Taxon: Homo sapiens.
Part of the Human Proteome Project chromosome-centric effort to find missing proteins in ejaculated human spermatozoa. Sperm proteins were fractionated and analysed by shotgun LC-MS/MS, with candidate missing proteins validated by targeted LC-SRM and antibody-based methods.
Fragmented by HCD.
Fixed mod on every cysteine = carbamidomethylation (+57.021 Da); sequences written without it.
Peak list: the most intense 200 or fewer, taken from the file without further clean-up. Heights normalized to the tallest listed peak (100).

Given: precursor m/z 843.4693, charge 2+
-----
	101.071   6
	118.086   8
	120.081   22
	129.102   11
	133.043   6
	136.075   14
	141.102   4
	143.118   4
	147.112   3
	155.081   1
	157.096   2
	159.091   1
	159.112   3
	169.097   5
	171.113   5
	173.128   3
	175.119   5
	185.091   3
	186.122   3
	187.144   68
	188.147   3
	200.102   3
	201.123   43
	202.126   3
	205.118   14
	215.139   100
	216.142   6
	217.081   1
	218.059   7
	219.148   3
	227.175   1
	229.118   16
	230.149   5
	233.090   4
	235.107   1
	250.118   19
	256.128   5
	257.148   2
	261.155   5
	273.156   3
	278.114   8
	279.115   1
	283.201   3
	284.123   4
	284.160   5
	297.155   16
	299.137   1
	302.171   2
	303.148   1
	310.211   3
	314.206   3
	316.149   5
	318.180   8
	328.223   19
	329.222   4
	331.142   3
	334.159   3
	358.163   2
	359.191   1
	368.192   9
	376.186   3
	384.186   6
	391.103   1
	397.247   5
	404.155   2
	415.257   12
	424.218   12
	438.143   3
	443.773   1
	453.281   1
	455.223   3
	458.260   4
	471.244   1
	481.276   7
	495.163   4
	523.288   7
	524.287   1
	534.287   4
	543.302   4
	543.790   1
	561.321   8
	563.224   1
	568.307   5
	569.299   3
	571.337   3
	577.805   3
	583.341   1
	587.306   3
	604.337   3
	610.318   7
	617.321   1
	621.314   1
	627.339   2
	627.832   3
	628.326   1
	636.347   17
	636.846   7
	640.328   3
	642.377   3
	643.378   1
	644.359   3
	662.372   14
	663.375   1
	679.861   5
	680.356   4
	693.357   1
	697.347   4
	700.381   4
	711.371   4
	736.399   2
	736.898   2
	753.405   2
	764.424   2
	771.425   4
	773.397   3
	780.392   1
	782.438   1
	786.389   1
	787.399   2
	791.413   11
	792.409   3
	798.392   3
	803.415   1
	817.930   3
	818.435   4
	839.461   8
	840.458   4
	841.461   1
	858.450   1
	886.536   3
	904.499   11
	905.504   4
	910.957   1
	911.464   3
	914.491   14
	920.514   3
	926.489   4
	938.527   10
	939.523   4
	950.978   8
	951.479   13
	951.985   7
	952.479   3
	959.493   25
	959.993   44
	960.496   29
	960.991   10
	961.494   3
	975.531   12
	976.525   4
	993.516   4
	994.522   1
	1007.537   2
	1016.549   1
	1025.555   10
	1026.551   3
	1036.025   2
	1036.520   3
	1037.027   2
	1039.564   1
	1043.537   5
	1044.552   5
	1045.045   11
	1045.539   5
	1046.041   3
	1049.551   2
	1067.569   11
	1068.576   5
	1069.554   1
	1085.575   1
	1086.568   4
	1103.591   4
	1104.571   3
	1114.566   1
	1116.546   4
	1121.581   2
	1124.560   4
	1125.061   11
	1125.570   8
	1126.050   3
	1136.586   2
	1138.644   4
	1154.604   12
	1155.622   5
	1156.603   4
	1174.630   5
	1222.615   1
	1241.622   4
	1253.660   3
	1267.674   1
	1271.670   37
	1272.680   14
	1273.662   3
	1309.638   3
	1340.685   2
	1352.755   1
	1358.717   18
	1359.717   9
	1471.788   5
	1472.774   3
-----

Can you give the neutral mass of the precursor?
(m/z − 1.00728) × 2 = 1684.924 Da.

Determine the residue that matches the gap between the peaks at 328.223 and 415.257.
Between the peaks lies a gap of 87.034, matching serine (S), for which the residue mass is 87.032.

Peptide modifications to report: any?
Negative.

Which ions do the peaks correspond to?
215.139: b2
187.144: a2
201.123: int(IS)
1271.670: y12
328.223: b3
1358.717: y13
636.347: y12^2
297.155: int(PAQ)
229.118: int(VE)
662.372: y6
1272.680: y12 13C
205.118: y2
415.257: b4
975.531: y9
791.413: y7
904.499: y8
1359.717: y13 13C
368.192: int(PAQA)
561.321: y5
118.086: y1
636.846: y12^2 13C
610.318: int(PAQALE)
481.276: int(PAQAL)
216.142: b2 13C
384.186: int(SPAQ)
101.071: imm. Q
256.128: int(SPA)
230.149: int(TK)
1471.788: y14
679.861: y13^2
1174.630: y11
316.149: y3-18
397.247: b4-18
169.097: int(PA)
1086.568: y10-17
1103.591: y10
905.504: y8 13C
141.102: int(PA-28)
543.302: y10-18^2
680.356: y13^2 13C
458.260: int(ETKV)
188.147: a2 13C
1253.660: y12-18
173.128: int(IS-28)
200.102: int(AQ)
627.832: y12-17^2
185.091: int(SP)
310.211: b3-18
773.397: y7-18
644.359: y6-18
202.126: int(IS) 13C
334.159: y3
314.206: int(LIS)
1007.537: b10-17
627.339: y12-18^2
764.424: b8-18
736.399: y14^2
157.096: int(SP-28)
736.898: y14^2 13C
663.375: y6 13C
359.191: int(ETK)
227.175: int(LI)
782.438: b8
1085.575: y10-18
217.081: int(ES)
583.341: b6
543.790: y10-17^2

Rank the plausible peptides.
* TLISPAQALETKVESV - firm, 99%
Looks chimeric with: AVMIDLEPTVVDEVR, charge 2, m/z 843.44; its peaks: b2 171.113, y1 175.119, y5 617.321, y8 914.491, y9 1043.537, b10 1069.554